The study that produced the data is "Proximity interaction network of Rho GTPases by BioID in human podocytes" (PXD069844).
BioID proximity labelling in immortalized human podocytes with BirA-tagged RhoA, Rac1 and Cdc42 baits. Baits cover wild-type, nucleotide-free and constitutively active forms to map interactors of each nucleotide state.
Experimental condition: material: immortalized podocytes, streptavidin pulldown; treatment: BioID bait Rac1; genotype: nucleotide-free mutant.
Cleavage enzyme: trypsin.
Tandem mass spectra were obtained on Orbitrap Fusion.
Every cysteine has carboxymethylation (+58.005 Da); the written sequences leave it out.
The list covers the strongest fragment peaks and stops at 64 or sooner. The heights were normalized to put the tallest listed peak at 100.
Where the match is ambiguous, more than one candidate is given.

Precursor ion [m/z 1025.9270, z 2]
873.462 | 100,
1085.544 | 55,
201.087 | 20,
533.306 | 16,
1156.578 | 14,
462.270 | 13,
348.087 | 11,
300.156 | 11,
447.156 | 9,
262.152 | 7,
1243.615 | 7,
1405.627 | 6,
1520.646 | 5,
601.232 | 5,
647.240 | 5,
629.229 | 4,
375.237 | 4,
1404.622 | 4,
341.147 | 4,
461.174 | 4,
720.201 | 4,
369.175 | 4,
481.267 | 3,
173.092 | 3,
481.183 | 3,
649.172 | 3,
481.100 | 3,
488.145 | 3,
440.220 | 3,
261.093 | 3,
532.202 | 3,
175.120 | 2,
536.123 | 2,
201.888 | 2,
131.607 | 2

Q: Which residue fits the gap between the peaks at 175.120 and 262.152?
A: The residue matching the gap of 87.032 is serine (S), residue mass 87.032.

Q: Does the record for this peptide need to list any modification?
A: No modification to report.

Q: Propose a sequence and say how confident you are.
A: {"AEVCADCSAPDPGWASISR": "very high, 99%"}

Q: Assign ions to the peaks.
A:
ion	m/z
a2+	173.092
y1+	175.120
b2+	201.087
internal VC	261.093
y2+	262.152
b3+	300.156
internal CAD	348.087
y3+	375.237
internal VCAD	447.156
b4+	461.174
y4+	462.270
b5+	532.202
y5+	533.306
b6-H2O+	629.229
b6+	647.240
y8+	873.462
y10+	1085.544
y11+	1156.578
y12+	1243.615
y13+	1404.622
y13+ M+1	1405.627

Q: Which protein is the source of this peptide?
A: ARF GTPase-activating protein GIT1 (GIT1, Q9Y2X7), residues 8 to 26.